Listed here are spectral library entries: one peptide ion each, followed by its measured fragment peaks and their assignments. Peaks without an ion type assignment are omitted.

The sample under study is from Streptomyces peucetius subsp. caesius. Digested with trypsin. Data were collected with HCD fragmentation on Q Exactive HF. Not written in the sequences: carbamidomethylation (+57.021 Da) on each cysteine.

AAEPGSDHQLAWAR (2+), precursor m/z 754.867
{110.0717, 11%} "imm H"
{115.0871, 20%} "a(2)"
{143.0816, 30%} "b(2)"
{155.0810, 7%} "internal PG"
{159.0908, 5%} "imm W"
{175.1193, 29%} "y(1)"
{242.1125, 5%} "internal PGS"
{246.1573, 9%} "y(2)"
{272.1223, 6%} "b(3)"
{357.1404, 14%} "internal PGSD"
{432.2345, 13%} "y(3)"
{441.2410, 8%} "y(7)²⁺"
{494.1961, 6%} "internal PGSDH"
{503.2746, 16%} "y(4)"
{570.7816, 12%} "y(10)²⁺"
{610.3019, 14%} "y(11)-H2O²⁺"
{616.3597, 16%} "y(5)"
{619.3085, 100%} "y(11)²⁺"
{674.8236, 22%} "y(12)-H2O²⁺"
{727.3857, 5%} "y(6)-NH3"
{744.4157, 18%} "y(6)"
{881.4725, 27%} "y(7)"
{996.5100, 8%} "y(8)"
{1140.5562, 10%} "y(10)"
{1237.6068, 31%} "y(11)"
Confidence: 99%